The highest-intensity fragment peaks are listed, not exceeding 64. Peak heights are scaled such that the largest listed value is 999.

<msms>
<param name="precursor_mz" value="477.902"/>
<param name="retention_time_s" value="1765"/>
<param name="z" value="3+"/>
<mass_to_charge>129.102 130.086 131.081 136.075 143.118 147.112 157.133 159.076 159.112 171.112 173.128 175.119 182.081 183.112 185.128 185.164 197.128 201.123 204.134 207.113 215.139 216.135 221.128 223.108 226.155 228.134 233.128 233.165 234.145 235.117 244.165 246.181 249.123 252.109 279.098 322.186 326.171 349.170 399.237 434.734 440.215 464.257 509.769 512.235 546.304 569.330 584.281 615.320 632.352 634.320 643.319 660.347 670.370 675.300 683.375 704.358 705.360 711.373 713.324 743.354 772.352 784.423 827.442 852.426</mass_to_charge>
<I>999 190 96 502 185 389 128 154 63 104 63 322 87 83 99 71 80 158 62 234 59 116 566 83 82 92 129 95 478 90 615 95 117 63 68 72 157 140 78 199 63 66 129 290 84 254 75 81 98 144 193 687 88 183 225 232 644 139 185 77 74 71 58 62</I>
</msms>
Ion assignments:
y1-H2O	129.102
y1-NH3	130.086
imm Y	136.075
y1	147.112
y2-H2O	216.135
a2	233.165
y2	234.145
y3	349.170
LRE internal	399.237
y4	512.235
b4	546.304
a5	632.352
b5-NH3	643.319
b5	660.347
y5	675.300
y6	772.352
Peptide call: FLRENPYYDSK
How sure: 0.99
Modifications: none | Chemical formula: C66H94N16O20 | Observed mass: 1430.684 Da

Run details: Peptides were produced with trypsin as the protease. Spectra from Orbitrap Fusion Lumos.